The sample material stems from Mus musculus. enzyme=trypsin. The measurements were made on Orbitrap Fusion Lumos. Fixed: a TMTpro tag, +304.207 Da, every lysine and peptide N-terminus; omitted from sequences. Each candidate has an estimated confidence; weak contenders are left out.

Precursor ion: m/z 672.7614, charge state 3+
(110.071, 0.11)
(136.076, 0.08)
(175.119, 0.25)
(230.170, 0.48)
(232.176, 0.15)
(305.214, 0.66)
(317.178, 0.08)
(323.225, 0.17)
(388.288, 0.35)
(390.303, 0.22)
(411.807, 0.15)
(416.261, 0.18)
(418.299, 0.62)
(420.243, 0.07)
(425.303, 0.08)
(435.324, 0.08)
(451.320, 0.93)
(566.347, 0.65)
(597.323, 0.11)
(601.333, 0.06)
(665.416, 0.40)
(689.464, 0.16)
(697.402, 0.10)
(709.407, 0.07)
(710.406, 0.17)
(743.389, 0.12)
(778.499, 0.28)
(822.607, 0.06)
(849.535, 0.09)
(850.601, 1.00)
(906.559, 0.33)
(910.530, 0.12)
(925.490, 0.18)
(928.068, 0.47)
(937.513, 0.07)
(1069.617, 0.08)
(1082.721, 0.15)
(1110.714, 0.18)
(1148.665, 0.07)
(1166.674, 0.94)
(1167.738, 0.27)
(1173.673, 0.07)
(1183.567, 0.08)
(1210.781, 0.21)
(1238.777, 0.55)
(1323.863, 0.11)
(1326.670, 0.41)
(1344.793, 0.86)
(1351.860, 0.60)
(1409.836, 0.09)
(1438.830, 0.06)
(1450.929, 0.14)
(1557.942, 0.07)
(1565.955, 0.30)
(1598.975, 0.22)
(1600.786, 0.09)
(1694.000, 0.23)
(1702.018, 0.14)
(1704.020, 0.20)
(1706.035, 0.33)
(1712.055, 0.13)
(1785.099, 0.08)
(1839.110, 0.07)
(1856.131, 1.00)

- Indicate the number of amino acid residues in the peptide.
  10 residues in total.

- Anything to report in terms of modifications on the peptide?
  Negative.

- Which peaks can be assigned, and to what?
  850.601: b2 | 1166.674: y8 | 451.320: y1 | 305.214: cleaved tag | 566.347: y2 | 418.299: b1 | 1351.860: b7 | 1238.777: b6 | 665.416: y3 | 906.559: y6 | 1565.955: b9 | 778.499: y4 | 1167.738: b5 | 1598.975: y9 | 390.303: a1 | 1210.781: a6 | 1110.714: b4 | 1082.721: a4 | 1450.929: b8 | 1323.863: a7 | 849.535: y5 | 1069.617: y7 | 136.076: Y immonium | 1148.665: y8-H2O | 601.333: internal PYGALV | 822.607: a2

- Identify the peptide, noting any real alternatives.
  LKPYGALVDK (99%)